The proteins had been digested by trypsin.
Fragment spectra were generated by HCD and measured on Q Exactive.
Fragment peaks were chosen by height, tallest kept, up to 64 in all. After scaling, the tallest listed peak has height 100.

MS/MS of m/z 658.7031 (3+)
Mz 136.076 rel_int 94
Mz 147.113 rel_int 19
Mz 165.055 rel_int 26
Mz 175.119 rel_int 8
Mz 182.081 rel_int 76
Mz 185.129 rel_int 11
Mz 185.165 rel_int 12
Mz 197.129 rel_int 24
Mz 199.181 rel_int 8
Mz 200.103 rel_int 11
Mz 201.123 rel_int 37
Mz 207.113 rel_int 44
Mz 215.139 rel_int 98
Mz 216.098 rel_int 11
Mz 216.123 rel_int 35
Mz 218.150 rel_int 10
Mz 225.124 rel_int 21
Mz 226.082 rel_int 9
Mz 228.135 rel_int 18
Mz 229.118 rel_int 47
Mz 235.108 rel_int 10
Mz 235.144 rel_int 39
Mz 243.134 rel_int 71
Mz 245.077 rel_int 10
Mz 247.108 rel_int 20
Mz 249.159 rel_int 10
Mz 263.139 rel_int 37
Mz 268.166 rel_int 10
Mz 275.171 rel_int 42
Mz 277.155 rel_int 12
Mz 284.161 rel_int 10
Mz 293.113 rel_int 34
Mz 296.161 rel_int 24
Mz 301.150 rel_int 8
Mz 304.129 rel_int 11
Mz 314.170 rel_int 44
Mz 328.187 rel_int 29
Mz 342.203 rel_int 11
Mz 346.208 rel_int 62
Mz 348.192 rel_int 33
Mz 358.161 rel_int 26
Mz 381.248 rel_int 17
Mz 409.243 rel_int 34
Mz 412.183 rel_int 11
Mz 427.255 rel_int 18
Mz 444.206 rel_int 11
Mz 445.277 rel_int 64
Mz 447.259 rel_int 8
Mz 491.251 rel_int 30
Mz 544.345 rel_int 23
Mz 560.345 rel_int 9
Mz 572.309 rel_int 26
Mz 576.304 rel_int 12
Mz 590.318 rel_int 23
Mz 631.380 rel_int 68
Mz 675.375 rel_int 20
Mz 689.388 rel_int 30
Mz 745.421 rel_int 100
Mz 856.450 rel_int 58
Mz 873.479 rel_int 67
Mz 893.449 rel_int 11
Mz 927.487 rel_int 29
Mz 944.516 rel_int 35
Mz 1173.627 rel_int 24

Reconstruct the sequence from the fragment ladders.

The precursor ion at m/z 658.7031 carries charge 3+, so its neutral mass is 1973.087 Da.

y ions in order from the C-terminus, measured from water plus a proton (19.018):
y1 147.113: +128.095 = K
y2 218.150: +71.037 = A
y3 275.171: +57.021 = G
y4 346.208: +71.037 = A
y5 445.277: +99.069 = V
y6 544.345: +99.068 = V
y7 631.380: +87.035 = S
y8 745.421: +114.041 = N
y9 873.479: +128.058 = Q
y10 944.516: +71.037 = A
Last y ion to MH+: 1029.58 = an unread stretch

b ladder as read from the N-terminus, with a proton (1.007) as the base:
b2 243.134: +242.127 = a gap that may be E + L/I, or K + N (this step gives no order)
b3 314.170: +71.036 = A
b4 427.255: +113.085 = L/I
b5 590.318: +163.063 = Y
b6 689.388: +99.070 = V

Across the two ladders, b 689.388 to the complement of y 944.516: 341.20 = an unread stretch

Combined: [242.127]ALYV[341.20]AQNSVVAGAK. These steps give only the mass of each gap. Read L as L or I.

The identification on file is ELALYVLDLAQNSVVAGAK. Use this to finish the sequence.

Gap 242.127 -> EL (242.127)
Gap 341.20 -> LDL (341.195)
The whole peptide comes to 1973.083 Da, against 1973.087 measured.

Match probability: 0.99
Ion assignments: 136.076 = imm. Y; 147.113 = y1; 185.129 = internal LA; 200.103 = internal AQ; 201.123 = y2-NH3; 215.139 = a2; 218.150 = y2; 225.124 = b2-H2O; 228.135 = internal VAG; 229.118 = internal LD; 235.144 = internal YV-CO; 243.134 = b2; 249.159 = internal LY-CO; 263.139 = internal YV; 275.171 = y3; 277.155 = internal LY; 296.161 = b3-H2O; 301.150 = internal NSV; 314.170 = b3; 328.187 = internal VLD; 342.203 = internal LDL; 346.208 = y4; 348.192 = internal ALY; 409.243 = b4-H2O; 427.255 = b4; 445.277 = y5; 447.259 = internal ALYV; 491.251 = internal YVLD; 544.345 = y6; 572.309 = b5-H2O; 590.318 = b5; 631.380 = y7; 689.388 = b6; 745.421 = y8; 856.450 = y9-NH3; 873.479 = y9; 927.487 = y10-NH3; 944.516 = y10